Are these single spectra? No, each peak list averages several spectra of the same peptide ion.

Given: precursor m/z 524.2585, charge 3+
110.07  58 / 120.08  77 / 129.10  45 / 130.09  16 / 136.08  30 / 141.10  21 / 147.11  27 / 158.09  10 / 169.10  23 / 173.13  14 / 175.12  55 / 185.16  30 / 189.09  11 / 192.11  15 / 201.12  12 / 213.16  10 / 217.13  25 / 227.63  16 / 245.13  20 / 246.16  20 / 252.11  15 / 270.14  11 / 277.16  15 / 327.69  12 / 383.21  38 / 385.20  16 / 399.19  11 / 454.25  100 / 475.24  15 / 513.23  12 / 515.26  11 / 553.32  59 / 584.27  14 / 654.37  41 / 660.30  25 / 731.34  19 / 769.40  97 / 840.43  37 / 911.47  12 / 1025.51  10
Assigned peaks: 175.12 is y1 +R, 246.16 is y2 +A, 383.21 is y3 +H, 192.11 is y3 2+, 454.25 is y4 +A, 227.63 is y4 2+, 553.32 is y5 +V, 277.16 is y5 2+, 654.37 is y6 +T, 327.69 is y6 2+, 769.40 is y7 +N[Deamidated], 385.20 is y7 2+, 840.43 is y8 +A, 911.47 is y9 +A, 1025.51 is y10 +N, 475.24 is y14 3+, 245.13 is b2 +FP, 660.30 is b6, 731.34 is b7 +A, 158.09 is y1-NH3, 217.13 is a2, 141.10 is internal PA-CO, 169.10 is internal PA, 173.13 is internal TV-CO, 201.12 is internal TV, 270.14 is internal PAT, 399.19 is internal PATE, 513.23 is internal PATEN, 584.27 is internal PATENA, 110.07 is imm. H, 120.08 is imm. F
Rank 1: FPATENAAN[Deamidated]TVAHAR (confidence 99%)
PTMs: deamidation on N9 | Theoretical neutral mass: 1569.7536 Da | Share of listed intensity explained: 82% | Cleavages seen: 12 of 14 | Taxon: Escherichia coli

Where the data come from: The sample analysed here came from Escherichia coli. Fragmentation used: HCD.